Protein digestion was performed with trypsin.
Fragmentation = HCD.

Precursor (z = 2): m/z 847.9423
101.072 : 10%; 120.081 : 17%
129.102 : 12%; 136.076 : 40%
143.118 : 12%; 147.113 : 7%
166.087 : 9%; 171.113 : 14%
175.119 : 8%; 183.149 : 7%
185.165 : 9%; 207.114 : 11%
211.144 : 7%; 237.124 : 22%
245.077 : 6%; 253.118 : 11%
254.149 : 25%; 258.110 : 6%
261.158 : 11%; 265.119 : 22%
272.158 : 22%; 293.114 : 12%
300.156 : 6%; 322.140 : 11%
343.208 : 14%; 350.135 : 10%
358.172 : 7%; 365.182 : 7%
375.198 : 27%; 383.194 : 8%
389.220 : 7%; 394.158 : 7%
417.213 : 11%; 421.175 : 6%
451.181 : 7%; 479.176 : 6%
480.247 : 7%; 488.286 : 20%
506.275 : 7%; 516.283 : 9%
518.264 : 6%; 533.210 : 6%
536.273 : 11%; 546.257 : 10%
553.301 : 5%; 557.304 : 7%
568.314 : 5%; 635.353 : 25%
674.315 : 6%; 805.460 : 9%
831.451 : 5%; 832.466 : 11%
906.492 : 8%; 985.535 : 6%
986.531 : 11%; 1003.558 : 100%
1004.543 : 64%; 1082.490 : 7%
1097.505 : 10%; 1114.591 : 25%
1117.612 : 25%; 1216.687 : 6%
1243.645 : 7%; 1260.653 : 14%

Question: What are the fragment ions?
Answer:
147.113: y1 +K
261.158: y2 +N
375.198: y3 +N
488.286: y4 +I
635.353: y5 +F
805.460: y7 +GL
906.492: y8 +T
1003.558: y9 +P
1260.653: y11 +EQ
171.113: b2 +GL
272.158: b3 +T
129.102: y1-H2O
358.172: y3-NH3
985.535: y9-H2O
986.531: y9-NH3
1114.591: y10-NH3
557.304: y10-H2O 2+
1243.645: y11-NH3
254.149: b3-H2O
417.213: b4-H2O
546.257: b5-H2O
674.315: b6-H2O
143.118: a2
237.124: int TY-CO
258.110: int EQ
265.119: int TY
293.114: int YE
394.158: int TYE
421.175: int YEQ
516.283: int PTGLF
101.072: immonium Q
120.081: immonium F
136.076: immonium Y

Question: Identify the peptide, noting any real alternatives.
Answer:
  GLTYEQPTGLFINNK (secure)